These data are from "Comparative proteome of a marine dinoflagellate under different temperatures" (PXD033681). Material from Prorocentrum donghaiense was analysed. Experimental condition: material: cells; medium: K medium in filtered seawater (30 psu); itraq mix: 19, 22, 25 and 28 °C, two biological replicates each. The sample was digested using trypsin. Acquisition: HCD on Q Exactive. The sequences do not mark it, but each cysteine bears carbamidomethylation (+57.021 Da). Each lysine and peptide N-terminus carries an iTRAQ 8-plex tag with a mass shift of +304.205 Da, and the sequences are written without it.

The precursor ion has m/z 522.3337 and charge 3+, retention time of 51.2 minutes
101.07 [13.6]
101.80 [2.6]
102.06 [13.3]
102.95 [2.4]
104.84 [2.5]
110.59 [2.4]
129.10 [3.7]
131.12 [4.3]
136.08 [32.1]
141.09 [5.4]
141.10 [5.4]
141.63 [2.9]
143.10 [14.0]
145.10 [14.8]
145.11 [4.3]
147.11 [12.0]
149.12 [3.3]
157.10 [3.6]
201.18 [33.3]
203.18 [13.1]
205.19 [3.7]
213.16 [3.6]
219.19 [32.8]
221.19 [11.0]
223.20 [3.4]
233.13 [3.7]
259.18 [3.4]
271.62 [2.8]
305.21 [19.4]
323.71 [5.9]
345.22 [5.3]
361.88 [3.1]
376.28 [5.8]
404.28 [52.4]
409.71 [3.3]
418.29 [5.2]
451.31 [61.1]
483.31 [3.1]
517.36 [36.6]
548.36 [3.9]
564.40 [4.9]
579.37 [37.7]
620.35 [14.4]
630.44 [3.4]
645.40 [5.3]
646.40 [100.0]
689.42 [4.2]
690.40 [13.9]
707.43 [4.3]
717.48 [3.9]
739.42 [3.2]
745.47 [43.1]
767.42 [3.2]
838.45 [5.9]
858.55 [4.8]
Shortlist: {"VIEVLQGAK": "almost certain, 99%"}
Molecular formula: C57[13C]14H125N17[15N]2O19
Calculated mass: 1563.9810 Da
Precursor error: -1.1 ppm
Intensity explained: 59%
Observed mass: 1563.979 Da
Stretches of unproven order: G7-A8
Ion assignments: 101.07 imm Q; 102.06 imm E; 213.16 internal-VL; 305.21 intact tag; 376.28 a1; 404.28 b1; 451.31 y1; 517.36 b2; 579.37 y3; 646.40 b3; 689.42 y4-H2O; 690.40 y4-NH3; 707.43 y4; 717.48 a4; 745.47 b4; 858.55 b5